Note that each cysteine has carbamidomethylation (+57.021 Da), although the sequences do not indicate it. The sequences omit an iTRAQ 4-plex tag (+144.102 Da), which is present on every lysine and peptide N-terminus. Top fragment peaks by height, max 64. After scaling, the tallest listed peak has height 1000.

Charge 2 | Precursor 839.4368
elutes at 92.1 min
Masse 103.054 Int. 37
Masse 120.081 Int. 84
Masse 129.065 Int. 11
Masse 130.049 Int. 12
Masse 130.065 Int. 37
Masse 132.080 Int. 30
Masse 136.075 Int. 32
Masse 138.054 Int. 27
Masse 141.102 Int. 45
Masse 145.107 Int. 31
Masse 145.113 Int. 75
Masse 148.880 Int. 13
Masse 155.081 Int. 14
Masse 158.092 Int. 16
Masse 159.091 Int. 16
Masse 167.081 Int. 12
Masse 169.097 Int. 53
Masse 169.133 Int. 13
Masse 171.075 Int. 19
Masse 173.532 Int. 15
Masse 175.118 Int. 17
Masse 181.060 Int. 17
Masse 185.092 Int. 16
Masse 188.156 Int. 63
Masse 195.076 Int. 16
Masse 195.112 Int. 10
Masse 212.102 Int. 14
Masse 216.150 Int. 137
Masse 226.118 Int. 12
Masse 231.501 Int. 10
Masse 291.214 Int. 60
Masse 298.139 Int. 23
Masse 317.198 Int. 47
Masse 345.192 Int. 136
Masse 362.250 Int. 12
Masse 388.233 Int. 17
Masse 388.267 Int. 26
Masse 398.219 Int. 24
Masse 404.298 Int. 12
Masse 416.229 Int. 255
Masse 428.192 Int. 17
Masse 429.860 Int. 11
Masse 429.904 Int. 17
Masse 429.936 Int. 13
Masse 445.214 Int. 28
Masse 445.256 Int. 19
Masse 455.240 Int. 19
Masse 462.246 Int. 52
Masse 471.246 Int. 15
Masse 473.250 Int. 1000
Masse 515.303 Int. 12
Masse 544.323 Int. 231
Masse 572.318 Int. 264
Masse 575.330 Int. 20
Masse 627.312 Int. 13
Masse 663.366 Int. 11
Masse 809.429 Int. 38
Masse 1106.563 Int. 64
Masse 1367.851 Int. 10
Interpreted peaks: y1 +R (175.118) | y3 +WT (462.246) | y4 +I (575.330) | y6 +FS (809.429) | y9 +PAE (1106.563) | b1 +A (216.150) | b2 +E (345.192) | b3 +A (416.229) | b4 +G (473.250) | b5 +V (572.318) | y1-17 (158.092) | y3-17 (445.214) | b3-18 (398.219) | b4-18 (455.240) | a2 (317.198) | a3 (388.233) | a4 (445.256) | a5 (544.323) | internal AG (129.065) | internal PA-28 (141.102) | internal PA (169.097) | internal PAE (298.139) | imm(F) (120.081) | imm(W) (159.091)
Call: AEAGVPAEFSIWTR [almost certain, 99%]
PTMs: only the fixed ones; Calculated monoisotopic mass: 1676.8644 Da; Error: -3.2 ppm; Explained intensity: 78%; Bonds covered: 9 of 13; Protein: Filamin-A (FLNA, P21333); Order not shown by the fragments: P6-E8, F9-S10, W12-T13

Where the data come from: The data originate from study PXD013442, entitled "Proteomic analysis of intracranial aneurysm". Sample source (organism): Homo sapiens. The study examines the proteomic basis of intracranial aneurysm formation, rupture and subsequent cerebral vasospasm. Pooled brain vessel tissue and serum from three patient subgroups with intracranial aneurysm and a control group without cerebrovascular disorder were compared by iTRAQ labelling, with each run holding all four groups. Sample details: material: brain vessel tissue; groups in itraq mix: control and three intracranial aneurysm subgroups (pooled). For digestion, trypsin was used. Instrument used: LTQ Orbitrap. Fragmentation used: HCD.